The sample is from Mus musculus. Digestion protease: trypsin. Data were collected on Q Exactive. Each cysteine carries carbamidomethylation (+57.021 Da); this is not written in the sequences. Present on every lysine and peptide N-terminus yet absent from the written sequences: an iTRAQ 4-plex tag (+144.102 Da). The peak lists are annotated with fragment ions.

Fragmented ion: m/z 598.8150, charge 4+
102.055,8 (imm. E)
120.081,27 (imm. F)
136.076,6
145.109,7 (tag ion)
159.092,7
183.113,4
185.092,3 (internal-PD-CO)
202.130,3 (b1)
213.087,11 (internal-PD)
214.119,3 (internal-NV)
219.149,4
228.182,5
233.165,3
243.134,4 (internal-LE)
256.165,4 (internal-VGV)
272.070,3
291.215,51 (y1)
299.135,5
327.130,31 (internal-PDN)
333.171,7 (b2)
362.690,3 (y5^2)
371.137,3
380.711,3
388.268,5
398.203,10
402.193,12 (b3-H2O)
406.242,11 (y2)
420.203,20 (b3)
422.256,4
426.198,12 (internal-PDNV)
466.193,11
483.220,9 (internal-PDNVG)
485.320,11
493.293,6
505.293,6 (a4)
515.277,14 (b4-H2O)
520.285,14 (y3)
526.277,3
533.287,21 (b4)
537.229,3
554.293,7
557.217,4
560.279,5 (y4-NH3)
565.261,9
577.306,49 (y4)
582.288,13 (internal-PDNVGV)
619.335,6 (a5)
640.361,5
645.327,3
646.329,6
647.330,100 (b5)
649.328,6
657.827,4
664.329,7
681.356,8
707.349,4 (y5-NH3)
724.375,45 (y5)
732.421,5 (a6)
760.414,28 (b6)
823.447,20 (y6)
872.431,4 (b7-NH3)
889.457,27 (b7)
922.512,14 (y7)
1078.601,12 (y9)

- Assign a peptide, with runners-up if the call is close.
  #1 GMSLNLEPDNVGVVVFGNDK (almost certain, 99%)

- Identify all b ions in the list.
  b1, b2, b3, b4, b5, b6 and b7.

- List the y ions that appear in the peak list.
  y1, y2, y3, y4, y5, y6, y7 and y9.

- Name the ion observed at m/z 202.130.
  The ion b1 gives the peak at m/z 202.130; it corresponds to the first residue (G), charge 1+.

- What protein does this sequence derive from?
  ATP synthase F(1) complex subunit alpha, mitochondrial (Atp5f1a, Q03265), residues 104 to 123.